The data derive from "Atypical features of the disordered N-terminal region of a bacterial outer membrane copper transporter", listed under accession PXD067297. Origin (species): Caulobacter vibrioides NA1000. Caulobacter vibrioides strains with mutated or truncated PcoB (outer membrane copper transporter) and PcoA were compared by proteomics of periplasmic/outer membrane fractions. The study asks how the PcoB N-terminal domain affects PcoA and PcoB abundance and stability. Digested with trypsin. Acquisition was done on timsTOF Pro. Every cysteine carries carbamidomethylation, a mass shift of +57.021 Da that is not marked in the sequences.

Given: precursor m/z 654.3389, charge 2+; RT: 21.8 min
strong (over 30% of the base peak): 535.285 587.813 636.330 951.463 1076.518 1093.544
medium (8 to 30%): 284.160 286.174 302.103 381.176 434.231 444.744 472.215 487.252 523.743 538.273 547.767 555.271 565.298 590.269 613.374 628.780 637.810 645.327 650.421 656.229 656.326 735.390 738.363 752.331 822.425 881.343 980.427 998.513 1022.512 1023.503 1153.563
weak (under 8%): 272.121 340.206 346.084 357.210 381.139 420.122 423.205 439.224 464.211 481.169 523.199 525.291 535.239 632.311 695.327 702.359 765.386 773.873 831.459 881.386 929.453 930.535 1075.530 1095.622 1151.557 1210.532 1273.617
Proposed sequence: TIAAQ[+0.9840]SVTTATSR - 0.99
Chemical formula: C53H94N16O22 | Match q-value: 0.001 | From protein: Cation pump-linked membrane protein fixH (fixH, A0A0H3C9G3) | Protein positions: 2-14 | Organism: Caulobacter vibrioides | Observed mass: 1306.663 Da
Peak identities: 636.330 [y(6)], 1076.518 [y(11)-NH3], 1093.544 [y(11)], 951.463 [y(9)], 535.285 [y(5)], 822.425 [y(8)], 735.390 [y(7)], 434.231 [y(4)], 645.327 [precursor-H2O(2+)], 1022.512 [y(10)], 286.174 [b(3)], 538.273 [y(11)-H2O(2+)], 555.271 [b(6)-H2O], 357.210 [b(4)], 272.121 [int(AAQ[+0.9840])], 1075.530 [y(11)-H2O]